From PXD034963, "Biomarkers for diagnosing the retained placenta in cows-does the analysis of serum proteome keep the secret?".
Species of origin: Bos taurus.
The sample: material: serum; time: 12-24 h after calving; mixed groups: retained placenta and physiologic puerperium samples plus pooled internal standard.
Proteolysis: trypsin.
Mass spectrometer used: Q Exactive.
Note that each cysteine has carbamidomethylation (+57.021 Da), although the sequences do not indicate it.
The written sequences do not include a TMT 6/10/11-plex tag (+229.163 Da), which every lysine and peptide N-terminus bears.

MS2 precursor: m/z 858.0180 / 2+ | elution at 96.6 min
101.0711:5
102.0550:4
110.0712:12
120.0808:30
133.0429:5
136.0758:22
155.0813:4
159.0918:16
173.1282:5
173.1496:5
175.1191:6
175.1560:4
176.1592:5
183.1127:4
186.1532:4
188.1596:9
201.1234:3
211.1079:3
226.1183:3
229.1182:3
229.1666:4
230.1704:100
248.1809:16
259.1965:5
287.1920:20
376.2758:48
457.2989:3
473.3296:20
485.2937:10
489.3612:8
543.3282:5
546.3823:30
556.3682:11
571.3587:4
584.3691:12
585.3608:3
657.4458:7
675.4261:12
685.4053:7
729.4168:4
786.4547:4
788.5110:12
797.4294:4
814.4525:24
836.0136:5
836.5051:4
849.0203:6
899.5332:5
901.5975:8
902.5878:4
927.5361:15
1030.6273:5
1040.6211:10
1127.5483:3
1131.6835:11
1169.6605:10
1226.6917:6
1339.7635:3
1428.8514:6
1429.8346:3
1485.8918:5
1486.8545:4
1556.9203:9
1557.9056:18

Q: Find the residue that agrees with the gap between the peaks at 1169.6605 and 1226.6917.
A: Observed difference: 57.0312. Matching residue: glycine (G). Residue mass: 57.0215.

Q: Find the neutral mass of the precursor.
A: 1714.021 Da, the result of (m/z minus 1.00728) times 2.

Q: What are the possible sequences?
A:
1) GPTVTEILEGLK (firm, 99%)

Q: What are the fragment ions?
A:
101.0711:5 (n/a)
102.0550:4 (E immonium)
110.0712:12 (n/a)
120.0808:30 (n/a)
133.0429:5 (n/a)
136.0758:22 (n/a)
155.0813:4 (n/a)
159.0918:16 (n/a)
173.1282:5 (internal-TV-CO)
173.1496:5 (n/a)
175.1191:6 (n/a)
175.1560:4 (n/a)
176.1592:5 (n/a)
183.1127:4 (internal-TV-H2O)
186.1532:4 (n/a)
188.1596:9 (n/a)
201.1234:3 (internal-TV)
211.1079:3 (n/a)
226.1183:3 (n/a)
229.1182:3 (n/a)
229.1666:4 (n/a)
230.1704:100 (whole tag)
248.1809:16 (n/a)
259.1965:5 (a(1))
287.1920:20 (b(1))
376.2758:48 (y(1))
457.2989:3 (a(3))
473.3296:20 (n/a)
485.2937:10 (b(3))
489.3612:8 (y(2))
543.3282:5 (n/a)
546.3823:30 (y(3))
556.3682:11 (n/a)
571.3587:4 (n/a)
584.3691:12 (n/a)
585.3608:3 (n/a)
657.4458:7 (n/a)
675.4261:12 (y(4))
685.4053:7 (b(5))
729.4168:4 (n/a)
786.4547:4 (a(6))
788.5110:12 (y(5))
797.4294:4 (n/a)
814.4525:24 (b(6))
836.0136:5 (n/a)
836.5051:4 (n/a)
849.0203:6 (prec-H2O 2+)
899.5332:5 (n/a)
901.5975:8 (y(6))
902.5878:4 (n/a)
927.5361:15 (b(7))
1030.6273:5 (y(7))
1040.6211:10 (b(8))
1127.5483:3 (n/a)
1131.6835:11 (y(8))
1169.6605:10 (b(9))
1226.6917:6 (b(10))
1339.7635:3 (b(11))
1428.8514:6 (y(11))
1429.8346:3 (n/a)
1485.8918:5 (n/a)
1486.8545:4 (n/a)
1556.9203:9 (n/a)
1557.9056:18 (n/a)